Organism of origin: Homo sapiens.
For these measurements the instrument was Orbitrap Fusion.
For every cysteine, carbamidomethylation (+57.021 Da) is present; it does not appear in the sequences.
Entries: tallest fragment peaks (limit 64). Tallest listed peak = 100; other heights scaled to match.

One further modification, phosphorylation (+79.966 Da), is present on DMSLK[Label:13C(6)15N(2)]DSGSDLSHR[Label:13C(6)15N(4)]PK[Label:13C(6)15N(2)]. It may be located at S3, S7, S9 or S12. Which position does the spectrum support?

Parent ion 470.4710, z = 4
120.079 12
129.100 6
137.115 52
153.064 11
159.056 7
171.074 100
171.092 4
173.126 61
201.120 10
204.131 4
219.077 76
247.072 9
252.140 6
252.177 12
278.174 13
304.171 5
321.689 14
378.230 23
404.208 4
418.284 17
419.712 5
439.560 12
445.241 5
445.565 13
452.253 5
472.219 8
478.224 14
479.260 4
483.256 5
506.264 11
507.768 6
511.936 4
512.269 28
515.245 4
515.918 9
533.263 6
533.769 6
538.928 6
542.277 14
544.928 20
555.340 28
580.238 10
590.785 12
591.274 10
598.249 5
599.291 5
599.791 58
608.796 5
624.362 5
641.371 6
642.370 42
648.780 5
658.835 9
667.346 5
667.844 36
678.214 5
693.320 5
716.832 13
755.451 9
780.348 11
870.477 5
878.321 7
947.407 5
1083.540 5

The site is S7, and the peptide is written DMSLK[Label:13C(6)15N(2)]DS[Phospho]GSDLSHR[Label:13C(6)15N(4)]PK[Label:13C(6)15N(2)]. Modification at S7 explains y8++ at 479.260 and y9++ at 507.768; modification at S9 does not. y12+++ at 478.224, y13+++ at 515.918 and y12++ at 716.832 will fit S7 but will not fit S3. The modification must be on S7, not on S12, to fit y5++ at 321.689, y6++ at 378.230 and y5 at 642.370.

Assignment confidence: highly likely
Fragment annotation: 137.115 y1-H2O, 173.126 SL-CO internal, 201.120 SL internal, 219.077 a2, 247.072 b2, 252.140 K[Label:13C(6)15N(2)]D internal, 252.177 y2, 278.174 y4++, 304.171 HR[Label:13C(6)15N(4)] internal, 321.689 y5++, 378.230 y6++, 418.284 y3, 452.253 SLK[Label:13C(6)15N(2)]D internal, 478.224 y12+++, 479.260 y8++, 507.768 y9++, 515.918 y13+++, 542.277 y10-H3PO4++, 544.928 y14+++, 555.340 y4, 599.791 y11-H3PO4++, 624.362 y5-H2O, 642.370 y5, 648.780 y11++, 667.844 y12-H3PO4++, 716.832 y12++, 755.451 y6, 870.477 y7